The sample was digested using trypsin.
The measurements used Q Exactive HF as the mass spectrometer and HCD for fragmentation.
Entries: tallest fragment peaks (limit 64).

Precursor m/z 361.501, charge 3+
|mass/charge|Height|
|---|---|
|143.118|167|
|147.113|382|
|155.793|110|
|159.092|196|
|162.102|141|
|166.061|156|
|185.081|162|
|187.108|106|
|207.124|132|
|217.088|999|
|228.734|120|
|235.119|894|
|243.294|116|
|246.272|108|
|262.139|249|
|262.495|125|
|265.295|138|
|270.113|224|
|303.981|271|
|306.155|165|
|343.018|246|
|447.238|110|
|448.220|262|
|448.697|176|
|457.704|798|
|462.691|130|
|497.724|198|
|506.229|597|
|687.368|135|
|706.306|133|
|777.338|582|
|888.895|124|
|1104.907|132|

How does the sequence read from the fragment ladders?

A neutral mass of 1081.481 Da follows from the precursor at m/z 361.501 with charge 3+.

The y ladder begins at 19.018 (water plus a proton) and is read from the C-terminus:
y1 147.113: +128.095 = K
y2 262.139: +115.026 = D
y3 448.220: +186.081 = W
y5 706.306: +258.086 = a gap consistent with E + E
y6 777.338: +71.032 = A
MH+ minus the last y ion: 305.15 = an unresolved gap

The b ions, taken from the N-terminus, build up from a proton (1.007):
b 306.155: +305.148 = an unresolved gap
b 506.229: +200.074 = possibly A + E (order not shown)

From b 506.229, y 706.306 and the neutral mass: 129.04 = E
From b 506.229, y 448.220 and the neutral mass: 129.05 = E

Together the steps give <305.148>AEEWDK, with each open stretch written as its mass.

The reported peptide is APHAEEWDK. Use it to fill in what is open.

305.148 Da is APH, whose residues add up to 305.149.
Total: 1081.483 Da calculated, 1081.481 Da from the precursor.

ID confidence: very high
Fragment assignments:
147.113  y1
262.139  y2
448.220  y3
706.306  y5
777.338  y6
457.704  y7++
306.155  b3
506.229  b5
448.697  y7-H2O++
497.724  y8-NH3++
207.124  int(PH-CO)
235.119  int(PH)
159.092  imm. W